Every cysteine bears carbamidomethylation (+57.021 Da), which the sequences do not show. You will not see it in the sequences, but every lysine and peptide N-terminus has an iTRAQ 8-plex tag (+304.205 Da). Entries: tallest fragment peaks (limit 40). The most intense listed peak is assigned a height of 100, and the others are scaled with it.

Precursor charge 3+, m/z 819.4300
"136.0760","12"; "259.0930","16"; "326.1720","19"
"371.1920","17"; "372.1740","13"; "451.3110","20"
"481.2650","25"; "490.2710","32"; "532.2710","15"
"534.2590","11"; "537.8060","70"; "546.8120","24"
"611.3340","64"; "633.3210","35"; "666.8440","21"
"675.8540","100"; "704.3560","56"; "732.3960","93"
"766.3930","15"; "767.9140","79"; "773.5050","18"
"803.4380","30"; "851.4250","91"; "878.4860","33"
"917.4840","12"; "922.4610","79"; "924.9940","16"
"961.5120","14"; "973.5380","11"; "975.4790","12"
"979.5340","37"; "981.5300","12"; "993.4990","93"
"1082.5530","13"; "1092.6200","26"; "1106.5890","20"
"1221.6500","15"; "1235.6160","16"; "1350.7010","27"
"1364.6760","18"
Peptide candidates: {"SASSGLATLEEIAAFATN[Deamidated]ELR": "high, 90%"}
Chemical formula: C99[13C]7H174N27[15N]O38
Monoisotopic mass: 2455.2749 Da
Precursor mass error: -2.7 ppm
Bonds covered: 11 of 20
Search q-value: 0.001
Taxon: Phaeodactylum tricornutum
Observed mass: 2455.268 Da
Residues whose order the peaks leave open: S1-A7, N18-R21
Assigned peaks:
- int EE, 259.0930
- int LEE, 372.1740
- y4, 532.2710
- y5, 633.3210
- y6, 704.3560
- y7, 851.4250
- b7, 878.4860
- y8, 922.4610
- y9-H2O, 975.4790
- b8, 979.5340
- y9, 993.4990
- b9, 1092.6200
- y10, 1106.5890
- b10, 1221.6500
- y11, 1235.6160
- b11, 1350.7010
- y12, 1364.6760

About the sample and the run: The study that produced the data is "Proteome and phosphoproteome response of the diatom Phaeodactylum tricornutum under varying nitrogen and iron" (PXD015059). The sample was sourced from Phaeodactylum tricornutum. The sample: material: cells. The protease here was trypsin. The data come from LTQ Orbitrap Velos.